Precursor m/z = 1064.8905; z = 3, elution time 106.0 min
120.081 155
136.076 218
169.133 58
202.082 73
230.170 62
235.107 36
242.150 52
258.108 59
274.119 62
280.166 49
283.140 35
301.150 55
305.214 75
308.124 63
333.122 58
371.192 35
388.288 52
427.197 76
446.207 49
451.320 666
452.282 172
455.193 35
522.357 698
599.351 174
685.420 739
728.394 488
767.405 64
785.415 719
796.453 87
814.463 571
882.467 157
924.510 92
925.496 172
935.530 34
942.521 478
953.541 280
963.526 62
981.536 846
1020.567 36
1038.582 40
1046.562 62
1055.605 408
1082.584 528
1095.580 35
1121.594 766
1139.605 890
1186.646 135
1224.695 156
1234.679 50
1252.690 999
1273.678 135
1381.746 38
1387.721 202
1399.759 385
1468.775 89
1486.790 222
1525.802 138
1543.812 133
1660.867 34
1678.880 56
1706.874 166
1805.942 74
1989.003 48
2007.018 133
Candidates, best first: {"(tmtpro)-FFEGPVTGIFSGYVNSMLQEYAK(tmtpro)": "99%"}
PTMs: a TMTpro tag on the N-terminus and a TMTpro tag on K23 | Formula: C137[13C]14H224N28[15N]4O41S | Calculated monoisotopic mass: 3191.6499 Da | Mass error: -0.1 ppm | Share of listed intensity explained: 96% | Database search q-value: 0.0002 | Observed mass: 3191.650 Da | Order taken from the database: none
Explained peaks:
ion	m/z
immonium F	120.08
immonium Y	136.08
int(NS)	202.08
int(FS)	235.11
int(LQ)	242.15
int(QE)	258.11
int(VNS-H2O)	283.14
int(VNS)	301.15
tag ion	305.21
int(SGY)	308.12
int(NSM)	333.12
int(LQE)	371.19
int(NSML)	446.21
y1	451.32
b1	452.28
int(FSGY)	455.19
y2	522.36
b2	599.35
y3	685.42
b3	728.39
b4-H2O	767.41
b4	785.42
y4-H2O	796.45
y4	814.46
b5	882.47
y5-H2O	924.51
y5-NH3	925.50
y5	942.52
a6	953.54
b6-H2O	963.53
b6	981.54
y6-NH3	1038.58
y6	1055.61
b7	1082.58
b8-H2O	1121.59
b8	1139.61
y7	1186.65
a9	1224.70
b9-H2O	1234.68
b9	1252.69
y8	1273.68
b10-H2O	1381.75
y9	1387.72
b10	1399.76
b11-H2O	1468.78
b11	1486.79
b12-H2O	1525.80
b12	1543.81
a13	1678.88
b13	1706.87
b14	1805.94
b16-H2O	1989.00
b16	2007.02

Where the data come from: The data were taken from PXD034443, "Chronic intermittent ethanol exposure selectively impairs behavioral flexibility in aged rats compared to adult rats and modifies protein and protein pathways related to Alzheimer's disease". The sample derives from Rattus norvegicus. Sample details: material: hippocampus; time: young adult (8 weeks old at start); tmt mix: ethanol gavage and water gavage rats; fraction: 21. Cleaved with trypsin. Which instrument? Q Exactive HF.